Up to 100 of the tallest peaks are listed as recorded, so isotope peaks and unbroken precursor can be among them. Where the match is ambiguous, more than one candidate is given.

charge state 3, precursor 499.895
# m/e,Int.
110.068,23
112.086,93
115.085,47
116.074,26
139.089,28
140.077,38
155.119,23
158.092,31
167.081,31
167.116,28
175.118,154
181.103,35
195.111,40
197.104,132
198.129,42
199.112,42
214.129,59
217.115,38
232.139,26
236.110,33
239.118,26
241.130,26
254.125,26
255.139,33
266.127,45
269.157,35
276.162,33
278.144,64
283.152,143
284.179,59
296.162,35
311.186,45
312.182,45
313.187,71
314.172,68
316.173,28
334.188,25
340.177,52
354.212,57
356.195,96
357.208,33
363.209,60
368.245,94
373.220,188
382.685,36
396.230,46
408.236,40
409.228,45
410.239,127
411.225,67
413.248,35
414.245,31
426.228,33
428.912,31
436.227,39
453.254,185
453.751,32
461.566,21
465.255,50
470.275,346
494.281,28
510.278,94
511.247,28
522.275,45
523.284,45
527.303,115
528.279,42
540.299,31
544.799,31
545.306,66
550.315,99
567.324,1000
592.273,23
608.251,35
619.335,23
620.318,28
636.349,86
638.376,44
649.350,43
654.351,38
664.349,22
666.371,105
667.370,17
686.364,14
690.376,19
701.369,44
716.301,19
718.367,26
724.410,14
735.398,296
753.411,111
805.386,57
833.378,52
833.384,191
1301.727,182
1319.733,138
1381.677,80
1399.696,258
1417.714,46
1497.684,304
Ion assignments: 175.118 is y1 | 276.162 is y2 | 373.220 is y3 | 470.275 is y4 | 567.324 is y5 | 214.129 is b2 | 608.251 is b5 | 382.685 is b6++ | 158.092 is y1-NH3 | 356.195 is y3-NH3 | 453.254 is y4-NH3 | 636.349 is y6-H3PO4 | 716.301 is y6-H2O | 197.104 is b2-NH3 | 283.152 is b3-H3PO4 | 396.230 is b4-H3PO4 | 510.278 is b5-H3PO4 | 666.371 is b6-H3PO4 | 833.378 is b7-H3PO4 | 296.162 is int. PPT | 112.086 is imm. R-NH3 | 667.370 is b6-H3PO4 13C
Peptide call: GRS[Phospho]INRS[Phospho]PPPTR (0.99)
Calculated mass: 1496.6650 Da; Matched intensity: 40%; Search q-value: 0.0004; Measured neutral mass: 1496.663 Da

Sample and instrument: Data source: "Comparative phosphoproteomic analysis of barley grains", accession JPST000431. Experimental condition: organism: Hordeum vulgare; material: seed embryo; extract: phosphopeptide enrichment (HAMMOC). Proteolytic enzyme: trypsin. Run on TripleTOF 5600.